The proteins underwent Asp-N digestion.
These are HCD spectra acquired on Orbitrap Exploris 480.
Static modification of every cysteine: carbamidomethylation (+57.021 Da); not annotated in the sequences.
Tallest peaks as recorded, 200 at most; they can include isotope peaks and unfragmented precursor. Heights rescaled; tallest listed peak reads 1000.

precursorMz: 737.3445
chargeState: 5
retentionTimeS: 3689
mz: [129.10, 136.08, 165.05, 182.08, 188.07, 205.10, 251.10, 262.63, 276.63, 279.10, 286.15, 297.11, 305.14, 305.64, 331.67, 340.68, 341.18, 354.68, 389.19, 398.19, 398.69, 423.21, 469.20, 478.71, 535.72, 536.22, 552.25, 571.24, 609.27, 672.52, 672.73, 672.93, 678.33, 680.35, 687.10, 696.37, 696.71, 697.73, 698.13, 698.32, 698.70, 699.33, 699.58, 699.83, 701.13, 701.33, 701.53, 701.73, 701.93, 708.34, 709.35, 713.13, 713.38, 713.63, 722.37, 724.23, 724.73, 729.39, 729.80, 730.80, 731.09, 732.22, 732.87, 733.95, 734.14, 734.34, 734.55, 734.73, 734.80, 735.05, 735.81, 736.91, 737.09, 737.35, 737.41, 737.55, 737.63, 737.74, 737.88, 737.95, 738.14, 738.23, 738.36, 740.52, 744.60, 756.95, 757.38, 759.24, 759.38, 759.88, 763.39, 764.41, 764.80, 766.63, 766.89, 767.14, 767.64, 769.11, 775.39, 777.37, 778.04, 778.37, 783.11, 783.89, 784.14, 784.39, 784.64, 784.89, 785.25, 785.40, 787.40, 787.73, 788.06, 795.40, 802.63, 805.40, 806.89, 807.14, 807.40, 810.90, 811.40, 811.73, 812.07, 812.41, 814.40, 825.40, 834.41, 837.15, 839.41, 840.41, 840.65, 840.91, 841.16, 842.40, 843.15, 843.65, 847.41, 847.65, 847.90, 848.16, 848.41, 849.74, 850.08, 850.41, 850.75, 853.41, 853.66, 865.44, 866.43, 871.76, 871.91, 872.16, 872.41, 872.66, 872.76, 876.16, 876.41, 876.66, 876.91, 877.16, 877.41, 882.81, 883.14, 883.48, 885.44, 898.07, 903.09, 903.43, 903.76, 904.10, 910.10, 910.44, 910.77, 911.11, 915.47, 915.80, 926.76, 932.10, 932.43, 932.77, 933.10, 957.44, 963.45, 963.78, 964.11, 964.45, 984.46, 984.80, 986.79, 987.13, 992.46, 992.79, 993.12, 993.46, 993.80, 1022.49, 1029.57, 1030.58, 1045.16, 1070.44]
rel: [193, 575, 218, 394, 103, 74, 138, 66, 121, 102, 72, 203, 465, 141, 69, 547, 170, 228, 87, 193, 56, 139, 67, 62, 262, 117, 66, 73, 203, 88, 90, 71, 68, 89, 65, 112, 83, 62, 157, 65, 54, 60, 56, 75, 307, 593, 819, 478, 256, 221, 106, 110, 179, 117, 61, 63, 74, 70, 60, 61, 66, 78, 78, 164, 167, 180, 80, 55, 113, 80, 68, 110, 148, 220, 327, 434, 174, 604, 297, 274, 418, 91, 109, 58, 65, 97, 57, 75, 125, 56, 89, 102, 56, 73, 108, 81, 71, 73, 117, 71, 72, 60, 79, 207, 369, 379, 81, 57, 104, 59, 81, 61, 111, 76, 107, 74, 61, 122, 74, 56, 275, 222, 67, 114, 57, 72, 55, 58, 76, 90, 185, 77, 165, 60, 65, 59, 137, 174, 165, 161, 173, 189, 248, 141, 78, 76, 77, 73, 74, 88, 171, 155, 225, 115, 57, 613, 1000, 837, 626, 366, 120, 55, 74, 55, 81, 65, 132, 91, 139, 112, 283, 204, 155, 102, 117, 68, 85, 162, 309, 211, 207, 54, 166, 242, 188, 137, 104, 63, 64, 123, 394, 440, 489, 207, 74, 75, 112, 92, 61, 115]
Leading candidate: [+42.0106]-SRHEGVSCDACLKGNFRGRRYKCLICYDY
Certainty: fairly high, 90%
Calculated monoisotopic mass: 3681.6810 Da | Mass error: +1.4 ppm | Observed mass: 3681.686 Da | Stretches of unproven order: S1-R2, C11-Y27
Peak assignments: 136.08 -> immonium Y | 182.08 -> y1 | 276.63 -> b4 2+ | 279.10 -> y2-H2O | 286.15 -> b2 | 297.11 -> y2 | 305.14 -> b5 2+ | 305.64 -> b5 2+ M+1 | 354.68 -> b6 2+ | 389.19 -> b7-H2O 2+ | 398.19 -> b7 2+ | 398.69 -> b7 2+ M+1 | 423.21 -> b3 | 469.20 -> b8-H2O 2+ | 535.72 -> b9 2+ | 536.22 -> b9 2+ M+1 | 552.25 -> b4 | 571.24 -> b10 2+ | 609.27 -> b5 | 680.35 -> a6 | 708.34 -> b6 | 709.35 -> b6 M+1 | 733.95 -> precursor-NH3 5+ | 734.14 -> precursor-NH3 5+ M+1 | 734.34 -> precursor-NH3 5+ M+2 | 734.55 -> precursor-NH3 5+ M+3 | 737.35 -> precursor 5+ | 737.55 -> precursor 5+ M+1 | 777.37 -> b7-H2O | 778.37 -> b7-H2O M+1 | 871.76 -> y20 3+ | 910.10 -> y21 3+ | 910.44 -> y21 3+ M+1 | 910.77 -> y21 3+ M+2 | 963.45 -> y22 3+ | 963.78 -> y22 3+ M+1 | 964.11 -> y22 3+ M+2 | 964.45 -> y22 3+ M+3 | 992.46 -> y23 3+ | 992.79 -> y23 3+ M+1 | 993.12 -> y23 3+ M+2 | 993.46 -> y23 3+ M+3 | 1070.44 -> b9